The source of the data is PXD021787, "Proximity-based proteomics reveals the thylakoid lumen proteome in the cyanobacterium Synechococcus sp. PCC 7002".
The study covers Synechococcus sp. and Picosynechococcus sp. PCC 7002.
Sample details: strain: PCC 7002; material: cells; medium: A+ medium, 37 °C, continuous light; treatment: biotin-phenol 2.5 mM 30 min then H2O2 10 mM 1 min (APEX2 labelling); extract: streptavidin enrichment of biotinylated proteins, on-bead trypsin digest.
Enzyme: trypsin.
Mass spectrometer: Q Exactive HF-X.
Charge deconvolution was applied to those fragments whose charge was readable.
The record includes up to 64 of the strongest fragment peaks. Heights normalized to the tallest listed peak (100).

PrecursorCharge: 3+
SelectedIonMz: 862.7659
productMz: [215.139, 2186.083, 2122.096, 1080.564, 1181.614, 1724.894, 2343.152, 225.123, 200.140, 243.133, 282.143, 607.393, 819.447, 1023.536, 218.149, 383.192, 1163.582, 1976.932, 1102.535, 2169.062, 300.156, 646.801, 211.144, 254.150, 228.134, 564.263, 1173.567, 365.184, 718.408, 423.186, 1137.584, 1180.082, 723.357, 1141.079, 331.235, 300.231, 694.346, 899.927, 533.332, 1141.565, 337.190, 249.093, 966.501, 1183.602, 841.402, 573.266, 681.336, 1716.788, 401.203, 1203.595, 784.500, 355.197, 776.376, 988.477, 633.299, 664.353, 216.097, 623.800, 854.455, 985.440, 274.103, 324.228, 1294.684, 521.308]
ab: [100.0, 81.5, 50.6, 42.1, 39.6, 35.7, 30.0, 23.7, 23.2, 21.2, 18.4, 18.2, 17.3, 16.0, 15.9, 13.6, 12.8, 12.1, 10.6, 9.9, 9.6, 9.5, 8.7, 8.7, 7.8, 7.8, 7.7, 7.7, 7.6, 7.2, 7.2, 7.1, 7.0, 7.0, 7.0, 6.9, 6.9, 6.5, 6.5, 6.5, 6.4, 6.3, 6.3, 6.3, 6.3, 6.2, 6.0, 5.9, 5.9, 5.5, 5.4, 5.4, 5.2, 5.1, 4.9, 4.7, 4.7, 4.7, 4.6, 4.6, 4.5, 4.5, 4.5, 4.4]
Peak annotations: 218.149: y2, 331.235: y3, 533.332: y5, 718.408: y7, 819.447: y8, 1023.536: y10, 1080.564: y11, 1181.614: y12, 1294.684: y13, 988.477: y18++, 2186.083: y20, 243.133: b2, 300.156: b3, 401.203: b4, 573.266: b10++, 646.801: b11++, 200.140: y2-H2O, 2122.096: y20-CH4SO, 2169.062: y20-NH3, 1163.582: y22-H2O++, 225.123: b2-H2O, 282.143: b3-H2O, 383.192: b4-H2O, 564.263: b10-H2O++, 694.346: b12-H2O++, 215.139: a2, 211.144: int(PI), 216.097: int(NT), 324.228: int(PII)
First choice: EIGTPIIM(+15.99)HDFLTGGFTANTTLAK with a sodium ion in place of a proton (+21.982 Da); the site is not settled
Posterior probability: 85%
Source protein: Ribulose bisphosphate carboxylase large chain (cbbL, Q44176); Precursor neutral mass: 2585.276 Da